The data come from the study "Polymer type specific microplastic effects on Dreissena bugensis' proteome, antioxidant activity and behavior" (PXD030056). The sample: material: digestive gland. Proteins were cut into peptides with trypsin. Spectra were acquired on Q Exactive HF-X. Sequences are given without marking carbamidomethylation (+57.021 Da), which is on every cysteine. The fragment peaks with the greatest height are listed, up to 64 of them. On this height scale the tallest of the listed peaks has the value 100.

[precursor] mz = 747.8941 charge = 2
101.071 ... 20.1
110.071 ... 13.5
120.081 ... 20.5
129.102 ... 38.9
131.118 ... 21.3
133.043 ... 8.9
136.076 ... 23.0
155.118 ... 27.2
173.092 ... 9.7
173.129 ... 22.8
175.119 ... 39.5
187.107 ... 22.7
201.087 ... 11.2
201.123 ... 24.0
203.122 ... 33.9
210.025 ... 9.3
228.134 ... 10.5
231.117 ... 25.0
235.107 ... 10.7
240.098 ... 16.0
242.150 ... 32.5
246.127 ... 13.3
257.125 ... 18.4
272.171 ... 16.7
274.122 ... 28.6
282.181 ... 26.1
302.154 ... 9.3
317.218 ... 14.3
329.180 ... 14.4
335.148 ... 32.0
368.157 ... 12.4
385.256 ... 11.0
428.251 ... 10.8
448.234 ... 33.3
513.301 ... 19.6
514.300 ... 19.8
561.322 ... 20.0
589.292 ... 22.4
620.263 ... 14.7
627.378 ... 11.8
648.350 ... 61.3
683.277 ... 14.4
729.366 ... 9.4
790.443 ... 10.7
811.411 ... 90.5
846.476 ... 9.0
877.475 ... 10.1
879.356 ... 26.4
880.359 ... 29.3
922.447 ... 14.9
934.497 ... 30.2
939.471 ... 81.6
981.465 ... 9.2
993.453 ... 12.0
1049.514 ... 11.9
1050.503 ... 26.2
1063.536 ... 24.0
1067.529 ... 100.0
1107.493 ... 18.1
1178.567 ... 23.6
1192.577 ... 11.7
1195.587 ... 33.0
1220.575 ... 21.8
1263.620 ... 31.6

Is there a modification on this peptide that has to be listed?
None.

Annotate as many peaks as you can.
imm Q: 101.071
imm C(cam): 133.043
imm Y: 136.076
internal SL-CO: 173.129
y1: 175.119
b2: 187.107
internal SL: 201.123
internal LQ: 242.150
internal LC-CO: 246.127
internal QQ: 257.125
internal LC: 274.122
b3-H2O: 282.181
internal SLQ: 329.180
y2: 335.148
b4: 428.251
y3: 448.234
y4: 561.322
y9-H2O²⁺: 589.292
y5: 648.350
y6: 811.411
y7-NH3: 922.447
y7: 939.471
y8-H2O: 1049.514
y8-NH3: 1050.503
y8: 1067.529
y9-NH3: 1178.567
y9: 1195.587

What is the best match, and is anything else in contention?
1) VSLQQQYSLLCR (0.99)

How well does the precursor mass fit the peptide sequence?
The mass error is +5.1 ppm, as the calculated m/z is 747.8903.